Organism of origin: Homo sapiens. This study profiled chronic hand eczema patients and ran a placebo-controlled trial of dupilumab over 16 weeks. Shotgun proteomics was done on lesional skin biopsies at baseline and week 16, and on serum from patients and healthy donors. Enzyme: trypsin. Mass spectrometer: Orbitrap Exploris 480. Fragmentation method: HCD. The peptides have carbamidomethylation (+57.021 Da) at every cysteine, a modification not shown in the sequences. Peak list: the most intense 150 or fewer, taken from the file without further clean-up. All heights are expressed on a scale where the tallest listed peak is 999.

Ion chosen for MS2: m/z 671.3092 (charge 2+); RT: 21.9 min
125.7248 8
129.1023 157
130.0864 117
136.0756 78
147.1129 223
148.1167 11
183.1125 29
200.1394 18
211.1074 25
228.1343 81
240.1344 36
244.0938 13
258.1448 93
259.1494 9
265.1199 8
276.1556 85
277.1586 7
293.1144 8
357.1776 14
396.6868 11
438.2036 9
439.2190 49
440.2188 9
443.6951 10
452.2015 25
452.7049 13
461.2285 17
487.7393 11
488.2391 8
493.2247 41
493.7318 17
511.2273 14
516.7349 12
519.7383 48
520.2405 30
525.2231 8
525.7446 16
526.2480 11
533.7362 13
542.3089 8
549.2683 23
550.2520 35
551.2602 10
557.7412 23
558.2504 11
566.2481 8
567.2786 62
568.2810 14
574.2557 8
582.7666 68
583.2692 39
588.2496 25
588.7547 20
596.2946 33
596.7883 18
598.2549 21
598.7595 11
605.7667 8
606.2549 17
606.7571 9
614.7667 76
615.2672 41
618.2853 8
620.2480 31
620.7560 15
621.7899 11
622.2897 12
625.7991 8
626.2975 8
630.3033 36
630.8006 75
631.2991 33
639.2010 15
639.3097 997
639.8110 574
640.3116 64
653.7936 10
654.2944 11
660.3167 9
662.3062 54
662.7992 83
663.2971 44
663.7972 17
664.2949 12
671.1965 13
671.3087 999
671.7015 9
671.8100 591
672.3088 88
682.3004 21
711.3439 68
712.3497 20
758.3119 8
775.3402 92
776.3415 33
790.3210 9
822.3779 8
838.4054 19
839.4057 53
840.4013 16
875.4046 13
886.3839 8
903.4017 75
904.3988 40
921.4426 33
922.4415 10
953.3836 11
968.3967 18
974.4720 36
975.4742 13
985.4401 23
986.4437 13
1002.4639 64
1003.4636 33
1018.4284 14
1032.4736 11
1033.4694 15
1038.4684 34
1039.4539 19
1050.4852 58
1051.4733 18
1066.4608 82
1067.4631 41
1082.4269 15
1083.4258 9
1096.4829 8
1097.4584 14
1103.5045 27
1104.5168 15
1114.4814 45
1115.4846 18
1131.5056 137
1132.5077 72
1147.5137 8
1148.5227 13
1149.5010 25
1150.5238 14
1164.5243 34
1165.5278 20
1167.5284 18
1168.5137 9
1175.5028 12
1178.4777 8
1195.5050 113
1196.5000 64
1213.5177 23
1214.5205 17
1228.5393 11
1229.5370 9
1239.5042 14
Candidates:
  LNEM(ox)RDQYEK | 0.99
Modifications: oxidation on M4
Chemical formula: C55H88N16O21S
Calculated monoisotopic mass: 1340.6031 Da
Backbone bonds with an ion: 9 of 9
Specificity: one end was not made by the enzyme
Residues the ladder does not order: none
Labelled peaks: 147.1129 = y1; 276.1556 = y2; 439.2190 = y3; 567.2786 = y4; 682.3004 = y5; 838.4054 = y6; 985.4401 = y7; 493.2247 = y7++; 1114.4814 = y8; 557.7412 = y8++; 614.7667 = y9++; 228.1343 = b2; 357.1776 = b3; 660.3167 = b5; 775.3402 = b6; 903.4017 = b7; 452.2015 = b7++; 1066.4608 = b8; 533.7362 = b8++; 1195.5050 = b9; 598.2549 = b9++; 129.1023 = y1-H2O; 130.0864 = y1-NH3; 258.1448 = y2-H2O; 549.2683 = y4-H2O; 550.2520 = y4-NH3; 921.4426 = y7-CH4SO; 461.2285 = y7-CH4SO++; 1050.4852 = y8-CH4SO; 1096.4829 = y8-H2O; 1097.4584 = y8-NH3; 525.7446 = y8-CH4SO++; 1164.5243 = y9-CH4SO; 582.7666 = y9-CH4SO++; 605.7667 = y9-H2O++; 606.2549 = y9-NH3++; 211.1074 = b2-NH3; 711.3439 = b6-CH4SO; 758.3119 = b6-NH3; 839.4057 = b7-CH4SO; 1002.4639 = b8-CH4SO; 525.2231 = b8-NH3++; 1131.5056 = b9-CH4SO; 1178.4777 = b9-NH3; 200.1394 = a2; 875.4046 = a7; 1038.4684 = a8; 639.3097 = precursor-CH4SO++; 662.3062 = precursor-H2O++; 662.7992 = precursor-NH3++; 671.3087 = precursor++; 244.0938 = internal-NE; 265.1199 = internal-YE-CO; 293.1144 = internal-YE; 136.0756 = immonium Y; 148.1167 = y1 isotope; 259.1494 = y2-H2O isotope; 277.1586 = y2 isotope; 440.2188 = y3 isotope; 452.7049 = b7++ isotope; 526.2480 = y8-CH4SO++ isotope; 551.2602 = y4-NH3 isotope; 568.2810 = y4 isotope; 583.2692 = y9-CH4SO++ isotope; 598.7595 = b9++ isotope; 606.7571 = y9-NH3++ isotope; 615.2672 = y9++ isotope; 639.8110 = precursor-CH4SO++ isotope; 640.3116 = precursor-CH4SO++ 2nd isotope; 663.2971 = precursor-NH3++ isotope; 663.7972 = precursor-NH3++ 2nd isotope; 664.2949 = precursor-NH3++ 3rd isotope; 671.8100 = precursor++ isotope; 672.3088 = precursor++ 2nd isotope; 712.3497 = b6-CH4SO isotope; 776.3415 = b6 isotope; 904.3988 = b7 isotope; 922.4415 = y7-CH4SO isotope; 986.4437 = y7 isotope; 1003.4636 = b8-CH4SO isotope; 1067.4631 = b8 isotope; 1115.4846 = y8 isotope; 1132.5077 = b9-CH4SO isotope; 1165.5278 = y9-CH4SO isotope; 1196.5000 = b9 isotope